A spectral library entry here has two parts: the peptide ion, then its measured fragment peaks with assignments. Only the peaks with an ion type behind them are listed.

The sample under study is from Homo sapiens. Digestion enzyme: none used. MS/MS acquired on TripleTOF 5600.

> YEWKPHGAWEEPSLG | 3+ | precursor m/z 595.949
136.07, int 93 [imm. Y]
159.09, int 86 [imm. W]
189.12, int 40 [y_2]
265.12, int 69 [a_2]
293.11, int 81 [b_2]
373.21, int 29 [y_4]
479.19, int 25 [b_3]
678.30, int 42 [internal-PHGAWE]
790.34, int 48 [b_13-H2O^2+]
790.85, int 59 [b_13-NH3^2+]
969.46, int 27 [b_8]
1155.52, int 36 [b_9]
1284.58, int 39 [b_10]
1413.61, int 81 [b_11]
1579.71, int 100 [b_13-H2O]
1597.70, int 35 [b_13]
P(correct): 0.99